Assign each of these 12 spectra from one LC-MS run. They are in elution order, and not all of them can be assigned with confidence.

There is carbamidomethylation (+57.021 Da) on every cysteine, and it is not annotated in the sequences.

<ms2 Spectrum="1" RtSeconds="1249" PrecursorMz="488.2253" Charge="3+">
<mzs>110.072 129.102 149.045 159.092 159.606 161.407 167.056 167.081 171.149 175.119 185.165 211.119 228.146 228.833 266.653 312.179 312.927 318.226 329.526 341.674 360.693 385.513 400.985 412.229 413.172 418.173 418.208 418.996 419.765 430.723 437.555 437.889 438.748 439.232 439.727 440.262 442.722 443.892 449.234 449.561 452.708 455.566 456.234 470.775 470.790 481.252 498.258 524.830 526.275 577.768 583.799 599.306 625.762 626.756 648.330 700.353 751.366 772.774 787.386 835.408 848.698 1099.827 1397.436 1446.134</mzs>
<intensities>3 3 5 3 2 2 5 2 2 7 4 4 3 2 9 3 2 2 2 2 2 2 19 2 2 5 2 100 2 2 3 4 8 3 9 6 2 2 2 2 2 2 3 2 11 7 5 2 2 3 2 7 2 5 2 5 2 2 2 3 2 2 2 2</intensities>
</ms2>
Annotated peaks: 175.119 y1, 599.306 y4, 481.252 b5-H3PO4, 498.258 y3, 700.353 y5, 211.119 b2-NH3, 110.072 Imm-H, 312.179 y2, 159.092 Imm-W, 228.146 b2, 455.566 precursor-H3PO4+++, 787.386 y6, 412.229 b4, 341.674 y5-H2O++, 442.722 y7++
Best match: ARPSS(ph)PSTTWHR, 98%
Calculated monoisotopic mass: 1461.6514 Da; Precursor error: +1.8 ppm; Intensity explained: 18%; Bond coverage: 9 of 11; Organism: Mus musculus; Measured neutral mass: 1461.654 Da

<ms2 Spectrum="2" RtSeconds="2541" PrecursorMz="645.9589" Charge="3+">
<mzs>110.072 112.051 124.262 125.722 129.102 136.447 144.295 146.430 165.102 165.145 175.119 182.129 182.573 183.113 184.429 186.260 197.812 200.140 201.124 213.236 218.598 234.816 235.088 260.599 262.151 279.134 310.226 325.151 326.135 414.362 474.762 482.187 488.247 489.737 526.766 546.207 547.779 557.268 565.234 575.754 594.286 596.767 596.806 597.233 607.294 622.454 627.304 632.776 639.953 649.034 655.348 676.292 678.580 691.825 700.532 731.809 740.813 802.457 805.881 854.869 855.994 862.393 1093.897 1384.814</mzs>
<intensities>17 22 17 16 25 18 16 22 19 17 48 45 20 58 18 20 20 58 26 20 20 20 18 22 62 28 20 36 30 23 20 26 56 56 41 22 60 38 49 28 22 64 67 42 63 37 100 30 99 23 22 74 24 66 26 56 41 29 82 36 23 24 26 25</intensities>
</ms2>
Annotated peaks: 627.304 y11-H3PO4++, 639.953 precursor-H2O+++, 805.881 y14-H3PO4++, 676.292 y11++, 691.825 y12-H3PO4++, 262.151 y2, 200.140 a2, 731.809 y12-H2O++, 488.247 y4, 175.119 y1, 526.766 y9-H3PO4++, 740.813 y12++, 557.268 y5-H3PO4, 854.869 y14++, 325.151 b3-H2O, 632.776 y10++, 326.135 b3-NH3, 575.754 y9++
Best match: QVDLESNPQNRS(ph)PESR, 99%
Calculated monoisotopic mass: 1934.8483 Da; Precursor error: +3.4 ppm; Intensity explained: 43%; Bond coverage: 8 of 15; Organism: Mus musculus; Measured neutral mass: 1934.855 Da

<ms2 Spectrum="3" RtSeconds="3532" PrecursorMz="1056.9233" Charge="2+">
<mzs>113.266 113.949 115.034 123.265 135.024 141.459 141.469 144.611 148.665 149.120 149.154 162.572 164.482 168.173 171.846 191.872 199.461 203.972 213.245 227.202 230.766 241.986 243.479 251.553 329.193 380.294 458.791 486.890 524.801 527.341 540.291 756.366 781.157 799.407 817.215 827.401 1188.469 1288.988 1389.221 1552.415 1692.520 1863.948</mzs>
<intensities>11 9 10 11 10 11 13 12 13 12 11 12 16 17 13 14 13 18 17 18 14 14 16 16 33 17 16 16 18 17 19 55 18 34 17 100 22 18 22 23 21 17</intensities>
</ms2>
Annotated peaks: 827.401 b8, 756.366 b7, 799.407 a8, 329.193 b3, 1188.469 y12-H3PO4, 540.291 b5
Best match: TARPNSEAPLS(ph)GSEDADDSN, 30% / TARPNSEAPLSGS(ph)EDADDSN, 20% / TARPNSEAPLSGSEDADDS(ph)N, 10%
These differ only in where the modification sits.
Measured neutral mass: 2111.832 Da

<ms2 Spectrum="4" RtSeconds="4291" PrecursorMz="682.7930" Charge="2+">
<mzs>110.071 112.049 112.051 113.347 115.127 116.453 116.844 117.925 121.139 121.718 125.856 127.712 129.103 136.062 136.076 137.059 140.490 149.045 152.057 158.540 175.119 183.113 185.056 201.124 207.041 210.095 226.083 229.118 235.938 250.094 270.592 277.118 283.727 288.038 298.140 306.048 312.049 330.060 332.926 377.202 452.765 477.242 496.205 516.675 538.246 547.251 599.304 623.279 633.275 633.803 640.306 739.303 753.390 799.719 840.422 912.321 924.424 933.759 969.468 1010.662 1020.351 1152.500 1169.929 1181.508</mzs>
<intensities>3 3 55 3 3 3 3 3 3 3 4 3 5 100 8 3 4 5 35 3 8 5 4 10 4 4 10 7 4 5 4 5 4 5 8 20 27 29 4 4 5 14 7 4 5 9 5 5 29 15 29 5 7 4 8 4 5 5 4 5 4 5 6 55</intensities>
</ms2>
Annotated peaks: 640.306 y5, 633.803 precursor-H3PO4++, 477.242 y4, 136.076 Imm-Y, 298.140 b3-H3PO4, 175.119 y1, 840.422 y7, 753.390 y6, 623.279 y5-NH3, 183.113 b2-H3PO4, 969.468 y8, 377.202 y6++
Best match: LS(ph)DESIYSSQR, 99%
Calculated monoisotopic mass: 1363.5657 Da; Precursor error: +4.2 ppm; Intensity explained: 17%; Bond coverage: 6 of 10; Organism: Mus musculus; Measured neutral mass: 1363.571 Da

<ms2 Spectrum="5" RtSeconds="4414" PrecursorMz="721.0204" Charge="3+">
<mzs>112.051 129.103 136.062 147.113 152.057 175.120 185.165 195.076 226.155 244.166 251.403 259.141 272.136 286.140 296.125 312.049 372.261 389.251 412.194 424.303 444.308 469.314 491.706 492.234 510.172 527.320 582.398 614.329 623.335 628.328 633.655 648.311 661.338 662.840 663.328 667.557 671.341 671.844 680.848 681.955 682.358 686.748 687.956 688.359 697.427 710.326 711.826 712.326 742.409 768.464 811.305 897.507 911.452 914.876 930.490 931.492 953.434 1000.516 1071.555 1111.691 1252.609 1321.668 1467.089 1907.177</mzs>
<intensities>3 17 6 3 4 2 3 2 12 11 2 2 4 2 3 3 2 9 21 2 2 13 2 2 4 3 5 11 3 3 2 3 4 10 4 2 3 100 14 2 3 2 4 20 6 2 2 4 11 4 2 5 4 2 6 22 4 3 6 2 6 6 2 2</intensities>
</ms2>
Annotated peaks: 688.359 precursor-H3PO4+++, 129.103 y1-H2O, 469.314 y4, 226.155 y2-H2O, 244.166 y2, 742.409 b7, 1321.668 y12-H3PO4, 697.427 y6, 582.398 y5, 897.507 y8, 661.338 y12-H3PO4++, 911.452 y17-H3PO4++, 768.464 y7, 648.311 b12-H3PO4++, 527.320 b5, 147.113 y1, 372.261 y3, 286.140 int(N(deam)GL), 710.326 y12++
Best match: LKN(deam)GLSQPS(ph)EEEADIPKPK, 90%
Calculated monoisotopic mass: 2160.0351 Da; Precursor error: +2.0 ppm; Intensity explained: 30%; Bond coverage: 10 of 18; Organism: Mus musculus; Measured neutral mass: 2160.039 Da

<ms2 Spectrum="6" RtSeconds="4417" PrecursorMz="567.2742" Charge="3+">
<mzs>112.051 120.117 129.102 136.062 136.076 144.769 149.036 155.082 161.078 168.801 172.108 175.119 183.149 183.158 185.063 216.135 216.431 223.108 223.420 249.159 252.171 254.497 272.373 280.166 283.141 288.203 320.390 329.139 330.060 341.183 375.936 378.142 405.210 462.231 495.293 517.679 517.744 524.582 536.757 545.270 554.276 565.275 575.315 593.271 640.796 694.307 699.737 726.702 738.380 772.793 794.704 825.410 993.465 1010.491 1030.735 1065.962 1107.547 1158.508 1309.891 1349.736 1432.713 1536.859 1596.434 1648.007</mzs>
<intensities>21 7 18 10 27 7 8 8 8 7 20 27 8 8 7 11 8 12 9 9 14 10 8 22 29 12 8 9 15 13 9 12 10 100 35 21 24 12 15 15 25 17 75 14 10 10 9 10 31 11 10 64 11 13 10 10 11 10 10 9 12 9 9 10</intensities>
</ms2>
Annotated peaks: 462.231 y4, 575.315 y5, 825.410 y7, 495.293 b5-H3PO4, 738.380 y6, 283.141 int(PGQ), 175.119 y1, 136.076 Imm-Y, 554.276 y10++, 565.275 a5, 545.270 y10-H2O++, 593.271 b5, 1010.491 y9, 378.142 int(S(ph)PI), 223.108 y4-NH3++, 993.465 y9-NH3, 216.135 b2, 1107.547 y10, 405.210 y3, 155.082 int(PG)
Best match: SKS(ph)PIPGQSYLGTER, 95%
Calculated monoisotopic mass: 1698.7978 Da; Precursor error: +1.7 ppm; Intensity explained: 52%; Bond coverage: 9 of 14; Organism: Mus musculus; Measured neutral mass: 1698.801 Da

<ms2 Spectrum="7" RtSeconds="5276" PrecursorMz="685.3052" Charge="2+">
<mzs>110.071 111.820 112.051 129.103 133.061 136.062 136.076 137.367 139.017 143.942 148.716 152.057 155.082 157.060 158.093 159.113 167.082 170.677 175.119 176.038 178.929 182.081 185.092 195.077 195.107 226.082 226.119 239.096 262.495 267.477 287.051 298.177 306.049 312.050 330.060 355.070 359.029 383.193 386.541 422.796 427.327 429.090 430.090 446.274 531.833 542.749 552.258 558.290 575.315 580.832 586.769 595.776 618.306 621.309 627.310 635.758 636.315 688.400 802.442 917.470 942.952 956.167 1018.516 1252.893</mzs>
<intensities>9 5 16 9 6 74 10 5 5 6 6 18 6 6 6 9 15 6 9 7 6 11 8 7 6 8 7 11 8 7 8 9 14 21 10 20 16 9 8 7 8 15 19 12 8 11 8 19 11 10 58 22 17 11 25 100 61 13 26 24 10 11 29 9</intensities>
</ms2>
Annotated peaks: 636.315 precursor-H3PO4++, 1018.516 y9, 802.442 y7, 917.470 y8, 558.290 y10++, 688.400 y6, 446.274 y4, 575.315 y5, 175.119 y1, 158.093 y1-NH3, 157.060 b2-H3PO4
Best match: SS(ph)PTDNLELSAR, 75% / S(ph)SPTDNLELSAR, 20%
These differ only in where the modification sits.
Organism: Mus musculus; Measured neutral mass: 1368.596 Da

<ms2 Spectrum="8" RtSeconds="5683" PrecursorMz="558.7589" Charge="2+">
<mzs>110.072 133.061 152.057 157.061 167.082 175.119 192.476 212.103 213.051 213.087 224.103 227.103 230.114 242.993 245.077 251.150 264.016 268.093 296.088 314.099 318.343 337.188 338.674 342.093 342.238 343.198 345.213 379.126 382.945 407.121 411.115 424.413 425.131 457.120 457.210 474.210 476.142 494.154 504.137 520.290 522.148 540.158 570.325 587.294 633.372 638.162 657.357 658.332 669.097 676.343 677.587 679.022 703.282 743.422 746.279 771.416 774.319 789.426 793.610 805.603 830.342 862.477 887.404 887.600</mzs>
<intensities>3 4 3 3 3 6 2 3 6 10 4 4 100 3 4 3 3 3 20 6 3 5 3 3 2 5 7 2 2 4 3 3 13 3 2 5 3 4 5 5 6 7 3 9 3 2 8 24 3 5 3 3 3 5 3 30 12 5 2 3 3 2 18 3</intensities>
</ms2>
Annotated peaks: 230.114 y2, 887.404 b8, 774.319 b7, 213.087 y2-NH3, 520.290 int(PTHLA), 343.198 y3, 789.426 b8-H3PO4, 676.343 b7-H3PO4, 133.061 y1, 703.282 b6, 338.674 b7-H3PO4++, 157.061 b2-H3PO4, 110.072 Imm-H, 212.103 y2-H2O, 633.372 int(PTHLAL), 862.477 y8
Best match: SS(ph)PTHLALPN, 85% / S(ph)SPTHLALPN, 15%
These differ only in where the modification sits.
Calculated monoisotopic mass: 1115.5012 Da; Precursor error: +1.8 ppm; Intensity explained: 42%; Bond coverage: 5 of 9; Organism: Mus musculus; Measured neutral mass: 1115.503 Da

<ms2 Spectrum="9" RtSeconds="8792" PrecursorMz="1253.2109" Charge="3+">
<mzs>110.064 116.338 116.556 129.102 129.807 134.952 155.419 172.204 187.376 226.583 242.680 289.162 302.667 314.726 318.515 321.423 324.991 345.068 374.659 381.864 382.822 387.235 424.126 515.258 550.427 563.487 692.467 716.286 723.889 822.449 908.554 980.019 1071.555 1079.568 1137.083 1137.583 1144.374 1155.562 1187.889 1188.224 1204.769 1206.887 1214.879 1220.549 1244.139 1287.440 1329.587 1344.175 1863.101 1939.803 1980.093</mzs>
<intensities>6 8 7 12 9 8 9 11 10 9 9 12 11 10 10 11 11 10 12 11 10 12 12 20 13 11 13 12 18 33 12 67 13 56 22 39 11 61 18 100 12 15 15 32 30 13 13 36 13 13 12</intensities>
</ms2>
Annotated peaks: 980.019 y17++, 1079.568 y19++, 1137.583 y20++ isotope, 822.449 y7, 1220.549 precursor-H3PO4+++, 1137.083 y20++, 515.258 y4, 723.889 y12++, 289.162 y2
Best match: KS(ph)PSS(ph)ES(ph)EAENVDAQPQSTVRPEEIPPIPENR, 20% / KS(ph)PS(ph)SES(ph)EAENVDAQPQSTVRPEEIPPIPENR, 20% / KS(ph)PS(ph)S(ph)ESEAENVDAQPQSTVRPEEIPPIPENR, 15%
These differ only in where the modification sits.
Measured neutral mass: 3756.611 Da

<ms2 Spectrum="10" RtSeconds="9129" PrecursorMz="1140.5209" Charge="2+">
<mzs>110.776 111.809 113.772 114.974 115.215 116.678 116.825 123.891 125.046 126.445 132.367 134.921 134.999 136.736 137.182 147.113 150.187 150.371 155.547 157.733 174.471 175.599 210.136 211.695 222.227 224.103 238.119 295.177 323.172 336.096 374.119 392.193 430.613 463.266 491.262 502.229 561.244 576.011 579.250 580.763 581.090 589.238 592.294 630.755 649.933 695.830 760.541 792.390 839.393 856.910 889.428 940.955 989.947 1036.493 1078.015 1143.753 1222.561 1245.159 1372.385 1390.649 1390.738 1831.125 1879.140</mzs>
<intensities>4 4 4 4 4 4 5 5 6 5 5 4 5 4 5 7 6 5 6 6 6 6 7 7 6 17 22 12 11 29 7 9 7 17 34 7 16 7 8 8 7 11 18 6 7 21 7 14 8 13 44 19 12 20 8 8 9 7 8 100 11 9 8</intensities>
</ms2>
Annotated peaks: 1390.649 y13, 889.428 y8, 336.096 int(PAS(ph)), 695.830 y13++, 1036.493 y9, 940.955 y19-H3PO4++, 592.294 y5, 792.390 b9-H3PO4, 856.910 y17-H3PO4++, 989.947 y19++, 589.238 int(PAS(ph)PGV), 1222.561 y11, 502.229 int(PAADF), 147.113 y1
Best match: DSVPAS(ph)PGVPAADFPAETEQSK, 85%
Calculated monoisotopic mass: 2278.9995 Da; Precursor error: +12.2 ppm; Intensity explained: 45%; Bond coverage: 7 of 21; Organism: Mus musculus; Measured neutral mass: 2279.027 Da

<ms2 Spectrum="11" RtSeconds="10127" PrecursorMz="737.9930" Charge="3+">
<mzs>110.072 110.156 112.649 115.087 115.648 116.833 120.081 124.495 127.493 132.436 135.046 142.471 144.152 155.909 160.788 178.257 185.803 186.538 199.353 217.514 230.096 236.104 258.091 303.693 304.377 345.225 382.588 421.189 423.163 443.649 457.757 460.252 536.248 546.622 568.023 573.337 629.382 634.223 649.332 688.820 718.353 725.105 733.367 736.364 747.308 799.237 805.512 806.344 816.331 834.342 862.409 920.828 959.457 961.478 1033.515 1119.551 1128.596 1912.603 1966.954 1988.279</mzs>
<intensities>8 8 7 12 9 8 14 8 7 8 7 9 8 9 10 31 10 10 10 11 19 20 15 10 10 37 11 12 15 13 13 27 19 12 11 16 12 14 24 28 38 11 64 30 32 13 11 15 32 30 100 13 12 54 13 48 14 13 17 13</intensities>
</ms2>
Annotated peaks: 862.409 y7, 733.367 y6, 961.478 y8, 1119.551 y10, 345.225 y3, 816.331 b7-H2O, 747.308 b6, 834.342 b7, 736.364 b7-H3PO4, 688.820 y12++, 460.252 y4, 649.332 b6-H3PO4, 230.096 int(PC-CO), 536.248 b5-H3PO4, 573.337 y5, 258.091 int(PC), 423.163 b4-H3PO4, 806.344 a7, 634.223 b5, 110.072 Imm-H
Best match: S(ph)HESLLSPCSAVECLDLGR picked at isotope +2, 70% / SHES(ph)LLSPCSAVECLDLGR picked at isotope +2, 30%
These differ only in where the modification sits.
Organism: Mus musculus; Measured neutral mass: 2210.957 Da (M+2 peak)

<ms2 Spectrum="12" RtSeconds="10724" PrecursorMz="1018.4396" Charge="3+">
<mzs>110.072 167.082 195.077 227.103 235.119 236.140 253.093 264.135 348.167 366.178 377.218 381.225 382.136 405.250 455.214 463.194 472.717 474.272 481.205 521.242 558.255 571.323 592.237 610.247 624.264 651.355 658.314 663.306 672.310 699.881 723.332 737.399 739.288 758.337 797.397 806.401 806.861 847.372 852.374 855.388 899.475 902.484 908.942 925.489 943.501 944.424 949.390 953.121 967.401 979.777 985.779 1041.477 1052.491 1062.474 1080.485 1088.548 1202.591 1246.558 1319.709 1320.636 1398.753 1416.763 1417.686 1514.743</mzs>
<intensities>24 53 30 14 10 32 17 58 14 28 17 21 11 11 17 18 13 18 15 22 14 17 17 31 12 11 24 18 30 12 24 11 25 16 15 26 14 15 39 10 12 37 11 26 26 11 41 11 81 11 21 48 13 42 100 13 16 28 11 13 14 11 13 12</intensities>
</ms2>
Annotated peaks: 1080.485 b9, 967.401 b8, 1041.477 y9, 1062.474 b9-H2O, 949.390 b8-H2O, 852.374 b7, 610.247 b5, 672.310 b12-H3PO4++, 1246.558 b11-H3PO4, 366.178 b3, 943.501 y9-H3PO4, 806.401 y15-H3PO4++, 110.072 Imm-H, 723.332 b6, 521.242 y9++, 381.225 y3, 985.779 precursor-H3PO4+++, 463.194 b4-H2O, 592.237 b5-H2O, 253.093 int(HD), 455.214 int(EDLP), 758.337 y13++, 847.372 y7, 481.205 b4, 348.167 b3-H2O, 806.861 y14++, 472.717 y8++, 1052.491 y19-H3PO4++, 1320.636 y12-H3PO4, 1417.686 y13-H3PO4, 1514.743 y14-H3PO4, 405.250 int(PPPL), 944.424 y8, 382.136 int(HDE), 855.388 y15++, 235.119 int(PH)
Best match: EVHDELEDLPS(ph)PPPPLS(ph)PPPTTS(ph)PHK, 85% / EVHDELEDLPS(ph)PPPPLS(ph)PPPTT(ph)SPHK, 5%
These differ only in where the modification sits.
Calculated monoisotopic mass: 3052.2909 Da; Precursor error: +2.0 ppm; Intensity explained: 62%; Bond coverage: 14 of 25; Organism: Mus musculus; Measured neutral mass: 3052.297 Da

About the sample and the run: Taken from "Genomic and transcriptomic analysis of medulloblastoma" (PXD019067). Organism: Mus musculus. Primary cerebellar neural progenitor cells, trypsin digestion, phosphopeptide analysis; nano-LC (EASY-nLC 1200, PepMap C18, 260 min gradient) on Orbitrap Fusion Lumos, data-dependent HCD MS/MS, label-free; PEAKS Studio 8.5. Experimental condition: material: cerebellar neural progenitor cells (primary culture); extract: phosphopeptides. Proteins were proteolysed with trypsin.